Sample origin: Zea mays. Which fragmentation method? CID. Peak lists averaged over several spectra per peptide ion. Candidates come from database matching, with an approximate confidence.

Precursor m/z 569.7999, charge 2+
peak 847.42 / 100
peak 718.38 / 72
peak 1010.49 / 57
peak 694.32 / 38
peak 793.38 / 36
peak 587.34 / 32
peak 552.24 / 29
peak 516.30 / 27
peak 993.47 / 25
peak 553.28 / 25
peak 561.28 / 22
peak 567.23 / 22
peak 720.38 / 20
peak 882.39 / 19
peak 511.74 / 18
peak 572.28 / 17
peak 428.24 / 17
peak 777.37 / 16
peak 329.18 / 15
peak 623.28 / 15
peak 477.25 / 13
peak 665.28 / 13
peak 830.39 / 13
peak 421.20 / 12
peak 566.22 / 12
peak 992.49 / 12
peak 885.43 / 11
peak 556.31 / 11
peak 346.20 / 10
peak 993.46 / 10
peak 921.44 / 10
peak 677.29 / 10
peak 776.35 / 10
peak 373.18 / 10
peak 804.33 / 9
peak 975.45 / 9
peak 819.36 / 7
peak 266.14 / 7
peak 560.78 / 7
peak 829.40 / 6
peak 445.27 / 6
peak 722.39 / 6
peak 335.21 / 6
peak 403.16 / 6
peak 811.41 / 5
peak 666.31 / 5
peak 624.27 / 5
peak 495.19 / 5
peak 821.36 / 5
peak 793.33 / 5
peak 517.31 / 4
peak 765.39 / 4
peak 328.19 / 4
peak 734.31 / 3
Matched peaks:
* 346.20 = y3 +QAK
* 445.27 = y4 +V
* 516.30 = y5 +A
* 587.34 = y6 +A
* 718.38 = y7 +M
* 847.42 = y8 +E
* 1010.49 = y9 +Y
* 421.20 = b3 +KYE
* 552.24 = b4 +M
* 623.28 = b5 +A
* 694.32 = b6 +A
* 793.38 = b7 +V
* 921.44 = b8 +Q
* 992.49 = b9 +A
* 328.19 = y3-H2O
* 428.24 = y4-NH3
* 829.40 = y8-H2O
* 830.39 = y8-NH3
* 993.47 = y9-NH3
* 677.29 = b6-NH3
* 776.35 = b7-NH3
* 975.45 = b9-NH3
* 666.31 = a6
* 765.39 = a7
* 560.78 = parent-H2O++
* 561.28 = parent-NH3++
* 373.18 = internal MAAV
* 403.16 = internal EMAA
* 495.19 = internal YEMA
* 517.31 = y5 iso1
Best hit: KYEMAAVQAK (99%)
PTMs: none; Molecular formula: C50H83N13O15S; Calculated monoisotopic mass: 1137.5852 Da; Share of listed intensity explained: 69%; Bond coverage: 9 of 9